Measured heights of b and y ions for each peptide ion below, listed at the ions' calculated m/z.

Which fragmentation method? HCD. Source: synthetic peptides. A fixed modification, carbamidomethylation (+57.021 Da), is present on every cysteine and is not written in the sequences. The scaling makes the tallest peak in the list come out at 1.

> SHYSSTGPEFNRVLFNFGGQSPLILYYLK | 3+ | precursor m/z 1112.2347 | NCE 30
147.113 / 0.12 y1, 225.098 / 1.00 b2,
260.197 / 0.16 y2, 388.162 / 0.46 b3,
423.260 / 0.17 y3, 475.194 / 0.15 b4,
562.226 / 0.05 b5, 586.324 / 0.21 y4,
663.273 / 0.06 b6, 699.408 / 0.15 y5,
720.295 / 0.05 b7, 731.839 / 0.06 b13²⁺,
788.381 / 0.14 b14²⁺, 812.492 / 0.04 y6,
861.915 / 0.08 b15²⁺, 918.937 / 0.08 b16²⁺,
992.471 / 0.09 b17²⁺, 1049.493 / 0.05 b19²⁺,
1109.661 / 0.08 y9, 1157.038 / 0.11 b21²⁺,
1195.157 / 0.05 y20²⁺, 1262.106 / 0.12 b23²⁺,
1308.205 / 0.08 y22²⁺, 1318.648 / 0.13 b24²⁺,
1336.715 / 0.15 y23²⁺, 1351.762 / 0.10 y12,
1387.239 / 0.08 y24²⁺, 1430.755 / 0.12 y25²⁺,
1474.271 / 0.22 y26²⁺, 1498.830 / 0.07 y13,
1555.803 / 0.28 y27²⁺

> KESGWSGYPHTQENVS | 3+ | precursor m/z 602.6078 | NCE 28
106.050 / 0.26 y1, 205.118 / 0.06 y2,
258.145 / 0.03 b2, 448.201 / 0.02 b8²⁺,
448.204 / 0.02 y4, 565.257 / 0.04 b10²⁺,
588.278 / 0.05 b5, 675.310 / 0.03 b6,
679.810 / 0.11 b12²⁺, 732.331 / 0.10 b7,
744.331 / 0.30 b13²⁺, 801.353 / 1.00 b14²⁺,
850.887 / 0.29 b15²⁺, 895.394 / 0.07 b8

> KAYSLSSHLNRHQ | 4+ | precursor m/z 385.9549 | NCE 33
147.076 / 1.00 y1, 200.139 / 0.09 b2,
284.135 / 0.18 y2, 334.185 / 0.10 y5²⁺,
363.203 / 0.22 b3, 369.195 / 0.12 b7²⁺,
402.715 / 1.00 y6²⁺, 437.725 / 0.09 b8²⁺,
440.236 / 0.10 y3, 446.231 / 0.44 y7²⁺,
450.235 / 0.50 b4, 489.747 / 1.00 y8²⁺,
546.289 / 0.24 y9²⁺, 554.279 / 0.53 y4,
563.319 / 0.13 b5, 589.805 / 0.24 y10²⁺,
650.351 / 0.10 b6, 667.363 / 0.81 y5,
804.422 / 0.12 y6

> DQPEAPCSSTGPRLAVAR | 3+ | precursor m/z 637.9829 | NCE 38
175.119 / 0.29 y1, 244.093 / 0.20 b2,
246.156 / 0.02 y2, 341.146 / 0.02 b3,
416.262 / 0.03 y4, 420.264 / 0.03 y8²⁺,
470.788 / 0.02 y9²⁺, 514.304 / 0.02 y10²⁺,
529.346 / 0.04 y5, 557.820 / 0.11 y11²⁺,
637.835 / 0.16 y12²⁺, 686.362 / 1.00 y13²⁺,
721.880 / 0.71 y14²⁺, 786.402 / 0.30 y15²⁺,
834.928 / 0.60 y16²⁺

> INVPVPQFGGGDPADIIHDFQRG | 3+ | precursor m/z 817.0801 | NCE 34
228.134 / 1.00 b2, 327.203 / 0.17 b3,
360.199 / 0.07 y3, 380.180 / 0.12 y6²⁺,
424.255 / 0.11 b4, 436.722 / 0.02 y7²⁺,
493.264 / 0.02 y8²⁺, 507.267 / 0.26 y4,
523.324 / 0.04 b5, 550.778 / 0.02 y9²⁺,
622.294 / 0.23 y5, 634.823 / 0.35 y11²⁺,
720.847 / 0.03 y13²⁺, 749.358 / 0.03 y14²⁺,
759.353 / 0.44 y6, 777.868 / 0.14 y15²⁺,
851.403 / 0.20 y16²⁺, 872.437 / 0.25 y7,
915.432 / 0.04 y17²⁺, 963.958 / 0.52 y18²⁺,
985.521 / 0.20 y8, 1062.019 / 0.04 y20²⁺,
1100.548 / 0.10 y9, 1168.575 / 0.03 y22²⁺,
1171.585 / 0.04 y10, 1268.638 / 0.62 y11,
1383.665 / 0.03 y12, 1440.687 / 0.03 y13,
1497.708 / 0.03 y14, 1554.729 / 0.12 y15,
1701.798 / 0.10 y16

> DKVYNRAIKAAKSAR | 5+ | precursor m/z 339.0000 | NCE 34
123.582 / 0.01 y2²⁺, 167.098 / 0.07 y3²⁺,
175.119 / 0.52 y1, 201.791 / 0.01 y6³⁺,
231.145 / 0.21 y4²⁺, 244.129 / 0.17 b2,
244.489 / 0.01 y7³⁺, 246.156 / 0.42 y2,
253.634 / 0.01 b4²⁺, 259.473 / 0.03 b6³⁺,
266.664 / 0.35 y5²⁺, 282.184 / 0.01 y8³⁺,
283.152 / 0.01 b7³⁺, 302.182 / 0.41 y6²⁺,
333.188 / 1.00 y3, 357.896 / 0.02 y10³⁺,
366.230 / 0.10 y7²⁺, 387.224 / 0.01 b10³⁺,
388.706 / 0.07 b6²⁺, 395.911 / 0.12 y11³⁺,
422.772 / 0.01 y8²⁺, 424.225 / 0.03 b7²⁺,
450.265 / 0.25 y12³⁺, 453.602 / 0.01 b12³⁺,
461.283 / 0.29 y4, 483.288 / 0.02 y13³⁺,
506.261 / 0.02 b4, 532.320 / 0.21 y5,
536.341 / 0.01 y10²⁺, 544.814 / 0.01 b9²⁺,
593.362 / 0.02 y11²⁺, 603.357 / 0.18 y6,
674.894 / 0.01 y12²⁺, 679.899 / 0.01 b12²⁺,
731.452 / 0.02 y7, 776.405 / 0.01 b6,
844.536 / 0.01 y8, 847.442 / 0.01 b7,
915.573 / 0.01 y9

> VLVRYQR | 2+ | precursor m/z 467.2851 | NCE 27
175.119 / 1.00 y1, 213.160 / 0.95 b2,
303.178 / 0.10 y2, 311.675 / 0.04 y4²⁺,
312.228 / 0.04 b3, 361.209 / 0.24 y5²⁺,
417.751 / 0.18 y6²⁺, 466.241 / 0.47 y3,
468.329 / 0.25 b4, 622.342 / 0.05 y4,
631.393 / 0.10 b5, 721.410 / 0.05 y5,
759.451 / 0.91 b6

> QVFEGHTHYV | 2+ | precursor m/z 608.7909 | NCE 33
228.134 / 0.38 b2, 281.150 / 0.40 y2,
418.208 / 0.56 y3, 519.256 / 0.35 y4,
550.251 / 0.19 b9²⁺, 656.315 / 0.23 y5,
713.337 / 0.35 y6, 842.379 / 0.41 y7,
989.448 / 1.00 y8

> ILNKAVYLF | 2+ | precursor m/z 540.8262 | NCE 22
166.086 / 0.83 y1, 227.175 / 0.31 b2,
279.170 / 0.37 y2, 341.218 / 0.03 b3,
401.745 / 0.21 b7²⁺, 442.234 / 0.14 y3,
458.287 / 0.31 b8²⁺, 469.313 / 0.04 b4,
484.284 / 0.02 y8²⁺, 540.350 / 0.05 b5,
612.339 / 0.01 y5, 639.419 / 0.34 b6,
740.434 / 0.05 y6, 802.482 / 1.00 b7,
854.477 / 0.72 y7, 915.566 / 0.92 b8,
967.561 / 0.16 y8